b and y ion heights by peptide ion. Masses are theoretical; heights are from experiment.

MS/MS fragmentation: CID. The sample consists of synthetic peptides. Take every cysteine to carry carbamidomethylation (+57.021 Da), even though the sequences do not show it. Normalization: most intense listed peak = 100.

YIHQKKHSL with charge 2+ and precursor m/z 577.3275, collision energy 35
<peaks>
356.193:21.81 y3
370.724:1.82 y6++
414.214:23.63 b3
439.254:100.00 y7++
468.264:18.18 b7++
484.288:10.91 y4
495.796:9.09 y8++
511.780:43.63 b8++
542.272:25.46 b4
612.383:10.91 y5
670.367:10.91 b5
740.441:14.55 y6
798.462:23.63 b6
877.500:10.91 y7
</peaks>

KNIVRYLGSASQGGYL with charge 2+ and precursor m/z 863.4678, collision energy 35
<peaks>
295.165:3.00 y2
356.229:2.00 b3
409.208:2.00 y4
455.298:3.00 b4
537.267:5.00 y5
551.822:1.00 b10++
595.338:3.00 b11++
611.399:11.00 b5
624.299:11.00 y6
636.323:1.00 y12++
659.367:13.00 b12++
685.857:1.00 y13++
687.878:10.00 b13++
695.336:5.00 y7
716.389:16.00 b14++
742.399:2.00 y14++
774.462:15.00 b6
782.368:5.00 y8
797.920:100.00 b15++
799.420:12.00 y15++
839.389:17.00 y9
887.546:52.00 b7
944.568:22.00 b8
952.473:5.00 y10
1031.600:11.00 b9
1102.637:36.01 b10
1115.537:5.00 y11
1189.669:12.00 b11
1271.638:12.00 y12
1317.727:9.00 b12
1370.706:8.00 y13
1374.749:2.00 b13
1431.770:3.00 b14
1483.790:6.00 y14
1597.833:8.00 y15
</peaks>

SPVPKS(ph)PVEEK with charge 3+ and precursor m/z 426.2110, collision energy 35
<peaks>
147.113:2.00 y1
185.092:10.00 b2
255.158:2.00 b5++
276.155:7.00 y2
284.160:16.00 b3
301.163:11.00 y5++
338.657:4.00 b6++
381.213:3.00 b4
384.662:2.00 y6++
387.183:14.00 b7++
405.198:11.00 y3
448.710:15.00 y7++
497.236:100.00 y8++
501.239:8.00 b9++
504.266:2.00 y4
509.308:9.00 b5
546.770:43.99 y9++
565.760:3.00 b10++
595.297:4.00 y10++
601.319:7.00 y5
768.318:1.00 y6
</peaks>

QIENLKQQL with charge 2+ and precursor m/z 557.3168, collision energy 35
<peaks>
242.150:21.00 b2
260.160:8.00 y2
371.193:18.01 b3
372.224:4.00 y6++
388.219:13.00 y3
427.740:27.00 b7++
436.745:14.00 y7++
485.235:8.00 b4
491.769:62.01 b8++
493.287:6.00 y8++
516.314:100.00 y4
598.320:28.00 b5
629.398:15.00 y5
726.414:13.00 b6
743.441:27.00 y6
854.473:15.00 b7
872.484:39.99 y7
982.532:1.00 b8
</peaks>

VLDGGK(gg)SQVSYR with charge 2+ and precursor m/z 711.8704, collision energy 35
<peaks>
213.160:3.00 b2
328.187:6.00 b3
338.182:13.00 y2
342.687:7.00 b6++
385.208:2.00 b4
425.214:83.98 y3
442.230:2.00 b5
491.259:11.00 y7++
499.767:3.00 b9++
519.770:8.00 y8++
524.283:39.99 y4
548.281:33.01 y9++
605.794:100.00 y10++
624.815:1.00 b11++
652.341:25.00 y5
662.336:24.00 y11++
684.367:35.01 b6
739.373:79.00 y6
771.400:9.00 b7
899.458:18.99 b8
981.511:18.01 y7
998.527:49.00 b9
1038.533:11.00 y8
1085.559:10.00 b10
1095.554:24.00 y9
1210.581:25.00 y10
1248.622:9.00 b11
</peaks>

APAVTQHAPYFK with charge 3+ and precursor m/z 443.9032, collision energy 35
<peaks>
169.097:12.82 b2
240.134:5.13 b3
313.171:2.57 y5++
339.203:7.69 b4
353.188:15.39 b7++
381.700:7.69 y6++
388.706:17.96 b8++
437.233:12.82 b9++
496.253:23.09 y8++
545.788:12.82 y9++
554.297:17.96 y4
581.306:100.00 y10++
592.298:2.57 b11++
625.334:5.13 y5
629.833:41.05 y11++
</peaks>

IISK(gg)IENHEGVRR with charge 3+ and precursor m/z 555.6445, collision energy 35
<peaks>
227.175:3.00 b2
434.231:3.00 y7++
487.310:1.00 y4
498.752:3.00 y8++
525.291:1.00 b8++
676.363:4.00 y10++
719.879:100.00 y11++
745.907:1.00 b12++
776.421:7.00 y12++
</peaks>

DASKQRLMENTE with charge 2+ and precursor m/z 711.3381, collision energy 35
<peaks>
249.108:7.00 y2
274.103:2.00 b3
363.151:6.00 y3
402.198:3.00 b4
465.745:3.00 b8++
492.194:9.00 y4
530.257:35.01 b5
574.790:18.01 y9++
587.288:29.00 b10++
618.306:37.99 y10++
623.234:9.00 y5
637.812:25.00 b11++
653.825:100.00 y11++
686.358:20.00 b6
736.318:5.00 y6
799.442:30.00 b7
892.419:26.00 y7
930.483:68.02 b8
1020.478:37.01 y8
1059.525:50.98 b9
1148.573:5.00 y9
1173.568:13.00 b10
1235.605:3.00 y10
</peaks>